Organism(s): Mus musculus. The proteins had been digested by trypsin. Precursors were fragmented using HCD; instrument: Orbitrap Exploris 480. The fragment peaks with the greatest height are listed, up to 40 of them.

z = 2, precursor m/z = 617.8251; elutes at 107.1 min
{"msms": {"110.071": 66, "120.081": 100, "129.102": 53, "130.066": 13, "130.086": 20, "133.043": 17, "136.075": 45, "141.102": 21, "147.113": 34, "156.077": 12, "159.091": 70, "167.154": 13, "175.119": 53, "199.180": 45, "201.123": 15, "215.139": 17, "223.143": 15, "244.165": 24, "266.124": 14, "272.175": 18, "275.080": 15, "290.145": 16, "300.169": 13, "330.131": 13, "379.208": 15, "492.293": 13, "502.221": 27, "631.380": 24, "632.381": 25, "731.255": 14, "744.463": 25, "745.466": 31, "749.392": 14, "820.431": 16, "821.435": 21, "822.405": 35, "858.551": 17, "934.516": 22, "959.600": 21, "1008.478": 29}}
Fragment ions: y1 147.113 | y7 822.405 | y8 1008.478 | y1-H2O 129.102 | y1-NH3 130.086 | a2 199.180 | immonium W 159.091
Candidate: LLWSQLESMK
Probability: 90%
Monoisotopic mass: 1233.6427 Da | Precursor mass error: -5.7 ppm | Intensity explained: 27% | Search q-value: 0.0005 | Taxon: Mus musculus | Residues whose order the peaks leave open: S4-M9